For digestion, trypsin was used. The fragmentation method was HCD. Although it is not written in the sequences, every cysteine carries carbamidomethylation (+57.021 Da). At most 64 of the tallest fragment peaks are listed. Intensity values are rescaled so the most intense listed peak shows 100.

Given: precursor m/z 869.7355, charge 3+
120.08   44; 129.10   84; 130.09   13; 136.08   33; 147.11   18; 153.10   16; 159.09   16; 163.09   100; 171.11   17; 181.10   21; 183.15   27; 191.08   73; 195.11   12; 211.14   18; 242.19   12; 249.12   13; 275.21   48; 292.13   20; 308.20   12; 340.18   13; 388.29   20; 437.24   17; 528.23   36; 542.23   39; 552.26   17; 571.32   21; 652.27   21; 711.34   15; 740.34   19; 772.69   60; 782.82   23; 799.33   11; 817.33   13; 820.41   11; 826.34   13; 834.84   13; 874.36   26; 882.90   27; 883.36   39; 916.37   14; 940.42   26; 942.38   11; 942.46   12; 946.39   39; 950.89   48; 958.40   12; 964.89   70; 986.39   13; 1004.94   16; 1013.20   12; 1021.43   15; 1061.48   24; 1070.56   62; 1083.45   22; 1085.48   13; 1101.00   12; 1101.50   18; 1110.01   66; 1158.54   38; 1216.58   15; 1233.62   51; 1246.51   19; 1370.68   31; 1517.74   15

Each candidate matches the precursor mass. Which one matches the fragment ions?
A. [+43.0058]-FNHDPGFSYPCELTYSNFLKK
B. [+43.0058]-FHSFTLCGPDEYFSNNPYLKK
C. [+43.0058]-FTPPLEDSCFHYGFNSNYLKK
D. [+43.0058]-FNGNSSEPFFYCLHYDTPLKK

Choose C, [+43.0058]-FTPPLEDSCFHYGFNSNYLKK. Count the b and y ions that match: 4 for A, 5 for B, 15 for C and 4 for D.

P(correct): 99%
Peak identities:
imm(F): 120.08
y1-H2O: 129.10
y1-NH3: 130.09
imm(Y): 136.08
y1: 147.11
a1: 163.09
internal PL-CO: 183.15
b1: 191.08
internal PP: 195.11
internal PL: 211.14
internal LK: 242.19
y2: 275.21
b2: 292.13
internal PPL: 308.20
internal PLE: 340.18
y3: 388.29
internal PPLE: 437.24
internal PPLED: 552.26
y18^3+: 740.34
y19^3+: 772.69
y14^2+: 882.90
y15^2+: 940.42
y16^2+: 1004.94
y17^2+: 1061.48
y9: 1070.56
y18-H2O^2+: 1101.00
y18-NH3^2+: 1101.50
y18^2+: 1110.01
y19^2+: 1158.54
y10: 1233.62
y11: 1370.68
y12: 1517.74